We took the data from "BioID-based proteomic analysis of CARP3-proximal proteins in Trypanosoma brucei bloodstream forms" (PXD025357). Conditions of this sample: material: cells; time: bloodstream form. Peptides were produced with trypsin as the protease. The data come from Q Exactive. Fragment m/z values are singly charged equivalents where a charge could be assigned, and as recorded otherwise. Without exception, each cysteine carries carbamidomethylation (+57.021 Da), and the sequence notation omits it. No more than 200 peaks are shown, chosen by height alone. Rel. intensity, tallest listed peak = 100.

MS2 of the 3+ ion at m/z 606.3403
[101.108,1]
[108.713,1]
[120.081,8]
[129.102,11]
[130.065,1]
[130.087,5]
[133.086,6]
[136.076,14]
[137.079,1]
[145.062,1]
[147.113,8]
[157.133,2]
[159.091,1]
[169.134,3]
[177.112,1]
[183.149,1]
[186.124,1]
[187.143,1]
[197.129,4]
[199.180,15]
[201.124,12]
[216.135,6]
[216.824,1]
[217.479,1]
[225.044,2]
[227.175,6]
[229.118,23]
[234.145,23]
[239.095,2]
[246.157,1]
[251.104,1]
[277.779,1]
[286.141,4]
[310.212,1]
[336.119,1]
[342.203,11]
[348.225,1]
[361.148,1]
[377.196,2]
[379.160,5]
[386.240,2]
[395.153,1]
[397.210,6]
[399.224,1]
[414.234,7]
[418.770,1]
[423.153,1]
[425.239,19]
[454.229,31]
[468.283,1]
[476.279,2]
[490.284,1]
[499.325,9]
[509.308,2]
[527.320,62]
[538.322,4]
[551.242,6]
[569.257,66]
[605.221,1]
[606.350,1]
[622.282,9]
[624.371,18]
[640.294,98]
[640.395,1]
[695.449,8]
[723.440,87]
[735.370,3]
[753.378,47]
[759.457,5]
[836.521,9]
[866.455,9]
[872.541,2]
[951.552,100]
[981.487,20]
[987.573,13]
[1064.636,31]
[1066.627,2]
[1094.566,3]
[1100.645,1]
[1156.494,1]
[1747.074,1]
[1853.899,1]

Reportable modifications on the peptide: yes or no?
Yes, specifically deamidation on N13.

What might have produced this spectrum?
KGEVLPVIDLLAN[Deamidated]GYSK
How sure: 0.99

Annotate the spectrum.
a1+ (101.108); y1-H2O+ (129.102); y1-NH3+ (130.087); immonium Y (136.076); immonium Y isotope (137.079); y1+ (147.113); internal-PV-CO (169.134); b2+ (186.124); internal-PV (197.129); internal-LL-CO (199.180); internal-EV-CO (201.124); y2-H2O+ (216.135); internal-LL (227.175); internal-EV (229.118); y2+ (234.145); internal-YS (251.104); internal-GEV (286.141); internal-VLP (310.212); internal-N[Deamidated]GY (336.119); internal-EVL (342.203); y7++ (377.196); a4+ (386.240); y3+ (397.210); internal-GEVL (399.224); b4+ (414.234); b8++ (418.770); internal-N[Deamidated]GYS (423.153); internal-PVID (425.239); y4+ (454.229); b9++ (476.279); a5+ (499.325); b5-H2O+ (509.308); b5+ (527.320); internal-PVIDL (538.322); y5-H2O+ (551.242); y5+ (569.257); y6-H2O+ (622.282); b6+ (624.371); y6+ (640.294); a7+ (695.449); b7+ (723.440); y7-H2O+ (735.370); y7+ (753.378); b8+ (836.521); y8+ (866.455); b9+ (951.552); y9+ (981.487); b10+ (1064.636); y10+ (1094.566)